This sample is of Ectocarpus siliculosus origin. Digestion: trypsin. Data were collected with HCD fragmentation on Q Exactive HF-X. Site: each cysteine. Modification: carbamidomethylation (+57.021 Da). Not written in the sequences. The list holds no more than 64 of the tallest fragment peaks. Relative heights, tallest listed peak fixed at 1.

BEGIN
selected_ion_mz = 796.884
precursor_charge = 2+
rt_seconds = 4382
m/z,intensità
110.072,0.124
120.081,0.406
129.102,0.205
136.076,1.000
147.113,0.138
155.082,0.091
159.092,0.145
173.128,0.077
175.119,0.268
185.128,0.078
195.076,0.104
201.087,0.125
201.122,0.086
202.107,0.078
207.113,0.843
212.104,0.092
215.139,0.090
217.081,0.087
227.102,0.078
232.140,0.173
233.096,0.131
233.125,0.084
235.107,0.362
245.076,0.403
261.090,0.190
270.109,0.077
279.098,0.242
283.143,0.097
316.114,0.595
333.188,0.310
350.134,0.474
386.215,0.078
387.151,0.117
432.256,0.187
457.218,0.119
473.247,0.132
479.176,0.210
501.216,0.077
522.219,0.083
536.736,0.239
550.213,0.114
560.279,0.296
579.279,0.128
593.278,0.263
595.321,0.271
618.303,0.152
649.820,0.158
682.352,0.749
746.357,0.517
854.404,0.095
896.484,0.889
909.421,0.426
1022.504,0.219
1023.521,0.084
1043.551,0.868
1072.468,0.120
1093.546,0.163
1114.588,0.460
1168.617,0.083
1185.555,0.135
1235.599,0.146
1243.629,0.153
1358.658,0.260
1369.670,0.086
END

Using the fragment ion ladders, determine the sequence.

From precursor m/z 796.884 and charge 2+, the neutral mass comes to 1591.753 Da.

y series | from C-terminus | start H2O + H+ (19.018):
y1 175.119: +156.101 = R
y2 232.140: +57.021 = G
y3 333.188: +101.048 = T
y4 432.256: +99.068 = V
y5 595.321: +163.065 = Y
y6 682.352: +87.031 = S
y8 896.484: +214.132 = a gap that fits L/I + T (order open)
y9 1043.551: +147.067 = F
y10 1114.588: +71.037 = A
y11 1243.629: +129.041 = E
y12 1358.658: +115.029 = D
Going from the last y ion to the whole peptide (MH+): 234.10 = a gap that fits A + Y, or F + S, or H + P (order open)

Here is the b series, read from the N-terminus and starting from a proton (1.007):
b2 235.107: +234.100 = a gap that fits A + Y, or F + S, or H + P (order open)
b3 350.134: +115.027 = D
b4 479.176: +129.042 = E
b5 550.213: +71.037 = A

Combined: [gap 234.100]DEAF[gap 214.132]SYVTGR. These steps give only the mass of each gap.

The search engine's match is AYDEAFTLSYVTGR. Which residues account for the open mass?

234.100 Da is AY, whose residues add up to 234.100.
214.132 Da is TL, whose residues add up to 214.132.
Total: 1591.752 Da calculated, 1591.753 Da from the precursor.

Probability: 99%
Peak identities:
m/z 120.081: imm(F)
m/z 136.076: imm(Y)
m/z 173.128: internal LS-CO
m/z 175.119: y1
m/z 201.087: internal EA
m/z 201.122: internal LS
m/z 207.113: a2
m/z 215.139: internal TL
m/z 217.081: internal DE-CO
m/z 232.140: y2
m/z 235.107: b2
m/z 245.076: internal DE
m/z 279.098: internal YD
m/z 316.114: internal DEA
m/z 333.188: y3
m/z 350.134: b3
m/z 432.256: y4
m/z 479.176: b4
m/z 522.219: a5
m/z 550.213: b5
m/z 595.321: y5
m/z 682.352: y6
m/z 896.484: y8
m/z 1043.551: y9
m/z 1114.588: y10
m/z 1243.629: y11
m/z 1358.658: y12
Another precursor seems to contribute: AGSEQQDREALLALYWSSGGPR [z=3] - y4 386.215, y5 473.247, y6 560.279, y7 746.357, y8 909.421, y9 1022.504, b10 1072.468, y10 1093.546, b11 1185.555, b13 1369.670